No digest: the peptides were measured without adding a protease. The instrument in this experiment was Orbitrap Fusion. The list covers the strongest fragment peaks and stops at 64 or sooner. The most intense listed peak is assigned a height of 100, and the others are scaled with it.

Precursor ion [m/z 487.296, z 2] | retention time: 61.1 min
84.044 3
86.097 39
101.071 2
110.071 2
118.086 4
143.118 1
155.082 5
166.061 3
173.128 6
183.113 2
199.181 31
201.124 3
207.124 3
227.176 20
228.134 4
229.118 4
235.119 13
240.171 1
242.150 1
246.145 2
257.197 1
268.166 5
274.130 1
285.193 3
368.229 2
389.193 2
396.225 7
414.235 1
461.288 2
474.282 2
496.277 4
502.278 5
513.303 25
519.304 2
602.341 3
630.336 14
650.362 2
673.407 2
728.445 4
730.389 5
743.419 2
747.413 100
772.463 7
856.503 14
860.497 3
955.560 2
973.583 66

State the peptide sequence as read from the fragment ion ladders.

Since the precursor at m/z 487.296 has charge 2+, its neutral mass is 972.577 Da.

The y ions, taken from the C-terminus, build up from water plus a proton (19.018):
y1 118.086: +99.068 = V
y2 246.145: +128.059 = Q
y? 513.303: +267.158 = a stretch that the mass alone does not identify
y? 650.362: +137.059 = H
y? 747.413: +97.051 = P
y? 860.497: +113.084 = L/I
MH+ exceeds the last y ion by 113.09, corresponding to L/I

From a start of one proton (1.007), the b ions read from the N-terminal end:
b2 227.176: +226.169 = a mass that would fit L/I + L/I
b4 461.288: +234.112 = a gap that could be A + Y, or F + S, or H + P
b? 728.445: +267.157 = a stretch that the mass alone does not identify
b? 856.503: +128.058 = Q
From the end of the b ladder to the whole peptide (MH+, less water): 99.07 = V

So far the sequence reads LLPH{267.157}QV, with masses in place of the unread parts. L = Leu or Ile.

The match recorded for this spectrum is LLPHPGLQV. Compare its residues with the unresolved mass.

- PGL: calculated 267.158, observed 267.157
Its calculated mass is 972.576 Da, and the precursor gives 972.577.

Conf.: high
Peak identities: {"84.044": "Imm-Q-NH3", "86.097": "Imm-L/I", "101.071": "Imm-Q", "110.071": "Imm-H", "118.086": "y1", "155.082": "int. PG", "199.181": "a2", "207.124": "int. PH-CO", "227.176": "b2", "228.134": "y2-H2O", "229.118": "y2-NH3", "235.119": "int. PH", "242.150": "int. LQ", "246.145": "y2", "268.166": "int. PGL", "389.193": "int. PHPG", "396.225": "int. PGLQ", "461.288": "b4", "496.277": "y5-NH3", "502.278": "int. PHPGL", "513.303": "y5", "630.336": "int. PHPGLQ", "650.362": "y6", "728.445": "b7", "730.389": "y7-NH3", "747.413": "y7", "856.503": "b8", "860.497": "y8", "973.583": "parent"}